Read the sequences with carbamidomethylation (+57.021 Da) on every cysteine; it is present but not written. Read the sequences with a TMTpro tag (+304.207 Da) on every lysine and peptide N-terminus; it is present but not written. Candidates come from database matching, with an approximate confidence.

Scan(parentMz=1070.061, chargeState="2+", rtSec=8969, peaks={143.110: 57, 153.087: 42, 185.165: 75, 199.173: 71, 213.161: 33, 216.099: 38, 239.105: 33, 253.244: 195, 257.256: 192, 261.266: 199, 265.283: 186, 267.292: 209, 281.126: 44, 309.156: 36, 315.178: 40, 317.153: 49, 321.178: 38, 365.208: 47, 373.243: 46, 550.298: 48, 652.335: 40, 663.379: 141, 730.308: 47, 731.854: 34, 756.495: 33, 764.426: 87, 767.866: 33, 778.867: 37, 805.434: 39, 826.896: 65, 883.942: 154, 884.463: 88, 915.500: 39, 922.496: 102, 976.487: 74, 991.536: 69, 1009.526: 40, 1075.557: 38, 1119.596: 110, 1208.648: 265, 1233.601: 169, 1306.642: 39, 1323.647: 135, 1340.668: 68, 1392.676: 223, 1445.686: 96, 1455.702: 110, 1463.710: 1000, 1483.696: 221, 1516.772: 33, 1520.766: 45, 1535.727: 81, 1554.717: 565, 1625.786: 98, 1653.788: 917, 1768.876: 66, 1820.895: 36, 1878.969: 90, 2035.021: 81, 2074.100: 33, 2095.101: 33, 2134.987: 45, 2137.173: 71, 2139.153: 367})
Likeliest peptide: NMITGTSQADCAVLIVAA [99%]
Calculated monoisotopic mass: 2138.1036 Da; Intensity explained: 31%; Neutral mass: 2138.107 Da
Matched peaks: 373.243 y4; 550.298 b2; 663.379 b3; 764.426 b4; 922.496 b6; 1009.526 b7; 1323.647 b10; 1483.696 b11; 1554.717 b12; 1653.788 b13; 1625.786 a13

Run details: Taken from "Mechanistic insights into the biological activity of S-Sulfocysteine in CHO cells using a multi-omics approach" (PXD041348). The sample was sourced from Cricetulus griseus. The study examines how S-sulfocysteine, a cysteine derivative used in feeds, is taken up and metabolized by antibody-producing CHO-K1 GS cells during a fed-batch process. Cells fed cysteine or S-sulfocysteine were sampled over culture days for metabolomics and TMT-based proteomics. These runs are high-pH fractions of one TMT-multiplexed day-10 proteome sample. Sample details: run type: fraction series; strain: CHO-K1 GS; material: cells; extract: tryptic peptides, high pH reversed-phase fraction; fraction: fraction 3. Protein cleavage by trypsin. Data acquired on timsTOF Pro.